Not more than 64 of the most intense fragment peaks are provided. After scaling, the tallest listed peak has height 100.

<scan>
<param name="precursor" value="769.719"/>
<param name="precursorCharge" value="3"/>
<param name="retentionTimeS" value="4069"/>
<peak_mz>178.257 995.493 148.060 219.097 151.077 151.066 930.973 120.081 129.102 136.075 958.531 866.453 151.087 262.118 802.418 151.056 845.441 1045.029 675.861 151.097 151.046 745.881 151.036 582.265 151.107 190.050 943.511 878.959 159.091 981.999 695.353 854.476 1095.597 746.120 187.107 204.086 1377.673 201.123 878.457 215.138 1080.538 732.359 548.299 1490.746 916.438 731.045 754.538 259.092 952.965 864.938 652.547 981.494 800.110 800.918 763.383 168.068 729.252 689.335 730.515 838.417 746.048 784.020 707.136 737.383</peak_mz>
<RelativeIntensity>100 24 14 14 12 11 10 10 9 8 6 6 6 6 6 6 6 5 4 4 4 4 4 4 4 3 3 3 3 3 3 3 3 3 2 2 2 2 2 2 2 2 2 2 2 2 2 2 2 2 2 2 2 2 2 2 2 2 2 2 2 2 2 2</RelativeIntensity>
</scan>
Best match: FNYWSISSRHVLLQEEVAE
Estimated confidence: secure
Modifications: none; Intensity explained: 32%; Precursor neutral mass: 2306.135 Da; Order taken from the database: F1-N2, Y3-V11
Labelled peaks: y1 (148.060) | y2 (219.097) | b2 (262.118) | b11 (1377.673) | b11++ (689.335) | b12 (1490.746) | b12++ (745.881) | b13++ (802.418) | b14++ (866.453) | b15++ (930.973) | b16++ (995.493) | b17++ (1045.029) | b18++ (1080.538) | imm(F) (120.081) | imm(Y) (136.075) | imm(W) (159.091)

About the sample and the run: The sample derives from Homo sapiens. No protease was used to prepare these peptides. Precursors were fragmented using HCD; instrument: Orbitrap Fusion Lumos.